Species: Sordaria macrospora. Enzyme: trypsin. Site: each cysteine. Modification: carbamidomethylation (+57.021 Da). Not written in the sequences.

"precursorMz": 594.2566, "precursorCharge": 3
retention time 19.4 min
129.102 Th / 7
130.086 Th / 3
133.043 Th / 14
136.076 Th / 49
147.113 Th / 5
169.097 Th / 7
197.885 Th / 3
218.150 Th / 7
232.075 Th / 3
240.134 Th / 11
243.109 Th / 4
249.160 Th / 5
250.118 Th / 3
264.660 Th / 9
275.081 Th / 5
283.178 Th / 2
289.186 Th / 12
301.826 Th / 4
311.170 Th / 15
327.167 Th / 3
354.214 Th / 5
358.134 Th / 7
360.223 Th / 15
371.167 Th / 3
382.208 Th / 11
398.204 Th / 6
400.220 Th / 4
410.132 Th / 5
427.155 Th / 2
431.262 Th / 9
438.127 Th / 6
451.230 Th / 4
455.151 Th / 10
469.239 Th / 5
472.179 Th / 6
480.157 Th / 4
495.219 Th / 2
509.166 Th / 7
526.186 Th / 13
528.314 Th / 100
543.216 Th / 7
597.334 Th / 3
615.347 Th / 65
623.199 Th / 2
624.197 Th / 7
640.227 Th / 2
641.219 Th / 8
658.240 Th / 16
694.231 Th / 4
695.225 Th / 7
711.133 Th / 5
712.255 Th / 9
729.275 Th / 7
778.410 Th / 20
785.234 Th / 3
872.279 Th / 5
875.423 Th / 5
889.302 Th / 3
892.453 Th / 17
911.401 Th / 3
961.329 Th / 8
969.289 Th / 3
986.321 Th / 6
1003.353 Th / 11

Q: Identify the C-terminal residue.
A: It is lysine (K).

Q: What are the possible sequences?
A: AGNDNADACNYSPAAAAK
Estimated probability: 99%

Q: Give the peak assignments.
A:
528.314  y6
615.347  y7
136.076  immonium Y
778.410  y8
892.453  y9
658.240  b7
311.170  int(PAAA)
360.223  y4
133.043  immonium C(cam)
526.186  b6-NH3
289.186  y3
1003.353  b10
382.208  int(PAAAA)
240.134  int(PAA)
455.151  b5-NH3
264.660  y6²⁺
712.255  b8-NH3
431.262  y5
641.219  b7-NH3
729.275  b8
218.150  y2
358.134  b4
543.216  b6
169.097  int(PA)
129.102  y1-H2O
986.321  b10-NH3
472.179  b5
875.423  y9-NH3
275.081  int(CN)
147.113  y1
872.279  b9-NH3
243.109  b3
130.086  y1-NH3
232.075  int(AC)
327.167  int(SPAA)
889.302  b9
597.334  y7-H2O
640.227  b7-H2O

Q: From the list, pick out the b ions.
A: b3, b4, b5, b6, b7, b8, b9 and b10.

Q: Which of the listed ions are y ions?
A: y1, y2, y3, y4, y5, y6, y7, y8 and y9.